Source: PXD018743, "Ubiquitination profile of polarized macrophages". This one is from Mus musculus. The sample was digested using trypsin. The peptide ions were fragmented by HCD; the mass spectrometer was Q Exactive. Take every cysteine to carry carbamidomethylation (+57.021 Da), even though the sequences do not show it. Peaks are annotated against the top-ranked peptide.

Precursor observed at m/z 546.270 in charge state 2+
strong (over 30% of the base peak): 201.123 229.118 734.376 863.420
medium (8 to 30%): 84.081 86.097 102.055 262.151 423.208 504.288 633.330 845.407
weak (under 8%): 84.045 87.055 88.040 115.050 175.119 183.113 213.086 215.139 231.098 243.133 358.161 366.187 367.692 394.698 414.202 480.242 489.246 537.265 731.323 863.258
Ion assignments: a2 = 201.12; y5 = 734.38; y6 = 863.42; b2 = 229.12; y4 = 633.33; y2 = 262.15; y3 = 504.29; y6-H2O = 845.41; y6-H2O++ = 423.21; imm L/I = 86.10; imm E = 102.06; y1 = 175.12; b3 = 358.16; prec-H2O++ = 537.27; int. ET-H2O = 213.09; y5++ = 367.69; imm E-H2O = 84.05; y7-NH3++ = 480.24; int. ET = 231.10; int. LE-CO = 215.14; int. LE = 243.13; a1 = 88.04
Possible sequences:
  DLETEK(+114.04)SR [99%]
Elemental formula: C43H74N14O19
Theoretical neutral mass: 1090.5255 Da
Explained intensity: 89%
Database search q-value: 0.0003
Protein match: HEAT repeat-containing protein 5A (Heatr5a, Q5PRF0)
Residues: 594-601
Neutral mass: 1090.525 Da
Residues the ladder does not order: D1-L2